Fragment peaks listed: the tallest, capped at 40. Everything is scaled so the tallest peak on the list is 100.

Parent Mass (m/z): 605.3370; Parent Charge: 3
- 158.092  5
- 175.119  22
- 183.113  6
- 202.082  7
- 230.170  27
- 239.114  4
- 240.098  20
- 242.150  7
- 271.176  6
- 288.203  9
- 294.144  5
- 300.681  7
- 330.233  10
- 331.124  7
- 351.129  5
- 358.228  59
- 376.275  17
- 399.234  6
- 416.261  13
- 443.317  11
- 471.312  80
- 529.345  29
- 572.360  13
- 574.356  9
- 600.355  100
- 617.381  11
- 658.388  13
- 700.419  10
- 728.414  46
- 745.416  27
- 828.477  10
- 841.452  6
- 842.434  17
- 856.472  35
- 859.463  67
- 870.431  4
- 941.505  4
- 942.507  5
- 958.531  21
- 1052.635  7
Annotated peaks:
175.119	y1 +R
288.203	y2 +L
416.261	y3 +Q
529.345	y4 +L
658.388	y5 +E
745.416	y6 +S
859.463	y7 +N
958.531	y8 +V
358.228	b1 +(tmt)-Q
471.312	b2 +L
600.355	b3 +E
728.414	b4 +Q
856.472	b5 +Q
158.092	y1-NH3
271.176	y2-NH3
399.234	y3-NH3
841.452	y7-H2O
842.434	y7-NH3
941.505	y8-NH3
330.233	a1
443.317	a2
572.360	a3
700.419	a4
828.477	a5
202.082	NS internal
242.150	LQ internal
331.124	NSE internal
230.170	whole tag
942.507	y8-NH3 M+1
Call: (tmt)-QLEQQVNSELQLR
Probability: 99%
Other possibilities: none in contention
Molecular formula: C74[13C]4H133N22[15N]O26; Precursor mass error: -0.3 ppm; Intensity explained: 87%; Organism: Drosophila melanogaster; Measured neutral mass: 1812.989 Da; Order not shown by the fragments: none

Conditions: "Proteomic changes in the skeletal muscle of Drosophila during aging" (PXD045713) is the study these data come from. This sample is of Drosophila melanogaster origin. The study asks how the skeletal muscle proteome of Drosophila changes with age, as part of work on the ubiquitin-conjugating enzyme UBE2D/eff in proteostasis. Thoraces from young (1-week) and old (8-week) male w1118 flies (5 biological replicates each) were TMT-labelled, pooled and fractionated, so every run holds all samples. Sample details: run type: fraction series; strain: w1118; material: thorax (skeletal muscle), male; mixed conditions: age 1 week and 8 weeks; fraction: 9. The proteins had been digested by trypsin. Spectra from Orbitrap Fusion, fragmentation method HCD.